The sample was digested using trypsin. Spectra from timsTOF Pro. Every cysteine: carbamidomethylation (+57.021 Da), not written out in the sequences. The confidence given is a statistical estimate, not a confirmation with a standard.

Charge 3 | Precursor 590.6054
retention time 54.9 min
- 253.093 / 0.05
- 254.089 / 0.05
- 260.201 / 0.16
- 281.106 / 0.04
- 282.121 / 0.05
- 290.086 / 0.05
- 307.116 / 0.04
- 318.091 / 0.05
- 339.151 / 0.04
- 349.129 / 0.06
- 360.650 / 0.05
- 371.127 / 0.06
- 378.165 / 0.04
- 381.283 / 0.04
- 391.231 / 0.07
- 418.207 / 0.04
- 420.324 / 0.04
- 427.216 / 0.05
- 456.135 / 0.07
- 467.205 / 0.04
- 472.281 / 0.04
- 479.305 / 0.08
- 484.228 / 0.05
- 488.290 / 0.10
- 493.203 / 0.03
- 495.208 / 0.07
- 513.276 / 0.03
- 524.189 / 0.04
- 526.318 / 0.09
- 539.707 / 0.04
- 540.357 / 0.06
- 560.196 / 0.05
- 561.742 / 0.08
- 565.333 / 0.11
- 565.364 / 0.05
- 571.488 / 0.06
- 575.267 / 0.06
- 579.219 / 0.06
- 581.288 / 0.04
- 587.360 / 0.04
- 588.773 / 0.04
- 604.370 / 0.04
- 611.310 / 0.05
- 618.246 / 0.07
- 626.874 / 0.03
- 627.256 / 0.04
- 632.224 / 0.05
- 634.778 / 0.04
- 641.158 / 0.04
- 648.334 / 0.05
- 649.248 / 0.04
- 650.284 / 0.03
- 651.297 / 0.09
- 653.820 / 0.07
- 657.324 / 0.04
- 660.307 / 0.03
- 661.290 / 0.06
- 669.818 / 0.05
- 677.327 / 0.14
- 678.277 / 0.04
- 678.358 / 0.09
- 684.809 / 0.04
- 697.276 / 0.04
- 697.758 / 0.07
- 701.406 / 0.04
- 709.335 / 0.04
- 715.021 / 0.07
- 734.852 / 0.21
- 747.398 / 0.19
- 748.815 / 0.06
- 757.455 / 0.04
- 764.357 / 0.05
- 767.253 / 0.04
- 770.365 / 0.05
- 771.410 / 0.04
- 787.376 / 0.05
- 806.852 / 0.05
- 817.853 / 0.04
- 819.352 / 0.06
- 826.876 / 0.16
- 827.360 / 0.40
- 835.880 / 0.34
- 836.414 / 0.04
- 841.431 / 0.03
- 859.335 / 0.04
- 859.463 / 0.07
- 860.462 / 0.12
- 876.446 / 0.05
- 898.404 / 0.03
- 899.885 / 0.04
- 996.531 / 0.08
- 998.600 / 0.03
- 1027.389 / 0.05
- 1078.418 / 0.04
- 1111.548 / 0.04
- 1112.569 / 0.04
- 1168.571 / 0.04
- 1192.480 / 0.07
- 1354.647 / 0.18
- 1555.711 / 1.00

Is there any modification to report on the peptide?
Nope.

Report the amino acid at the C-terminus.
Lysine [K].

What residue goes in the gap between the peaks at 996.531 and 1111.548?
The spacing of 115.017 matches aspartate (D), whose residue mass is 115.027.

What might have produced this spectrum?
VDSDNQDHFFSAFLK [99%]

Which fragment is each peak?
ion	m/z
y2	260.20
int(DSD)	318.09
y5	565.33
y10-H2O++	611.31
y11++	677.33
y12++	734.85
y14-H2O++	826.88
y14-NH3++	827.36
y14++	835.88
y7	859.46
y8	996.53
y9	1111.55
y13	1555.71

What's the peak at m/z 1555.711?
m/z 1555.711, ion y13, the last 13 residues (SDNQDHFFSAFLK), charge 1+.

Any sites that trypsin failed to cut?
None present.